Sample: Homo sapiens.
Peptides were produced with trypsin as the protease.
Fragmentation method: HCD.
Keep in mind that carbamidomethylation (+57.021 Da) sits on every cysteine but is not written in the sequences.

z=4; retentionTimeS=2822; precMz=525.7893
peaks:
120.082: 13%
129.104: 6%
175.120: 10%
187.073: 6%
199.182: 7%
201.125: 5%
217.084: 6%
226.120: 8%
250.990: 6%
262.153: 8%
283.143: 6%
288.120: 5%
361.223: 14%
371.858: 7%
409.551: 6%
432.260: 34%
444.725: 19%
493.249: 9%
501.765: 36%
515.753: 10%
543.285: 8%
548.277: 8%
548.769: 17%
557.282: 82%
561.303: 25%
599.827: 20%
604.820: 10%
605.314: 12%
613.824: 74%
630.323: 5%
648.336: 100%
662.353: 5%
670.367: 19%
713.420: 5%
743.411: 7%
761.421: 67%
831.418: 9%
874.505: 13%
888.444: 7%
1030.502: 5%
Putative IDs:
1. RKTMQGEGPQLLLSEAVSR | very strong
Modified residues: none | Molecular formula: C88H154N28O29S | Theoretical neutral mass: 2099.1157 Da | Precursor error: +5.9 ppm | Backbone bonds with an ion: 12 of 18 | From protein: Large proline-rich protein BAG6 (BAG6, P46379) | Protein positions: 1051-1069 | Organism: Homo sapiens
Assignments:
ion	m/z
y6	648.336
b10 2+	557.282
b11 2+	613.824
y7	761.421
y4	432.260
y5	561.303
b12 2+	670.367
b8 2+	444.725
b10-NH3 2+	548.769
y3	361.223
y8	874.505
b11-NH3 2+	605.314
y1	175.120
b11-H2O 2+	604.820
b7	831.418
b9 2+	493.249
internal PQ	226.120
b10-H2O 2+	548.277
y2	262.153
y7-H2O	743.411
b10 3+	371.858
b8	888.444
internal GPQ	283.143
internal SE	217.084
b11 3+	409.551
internal GE	187.073
y6-H2O	630.323
internal LS	201.125
internal SEA	288.120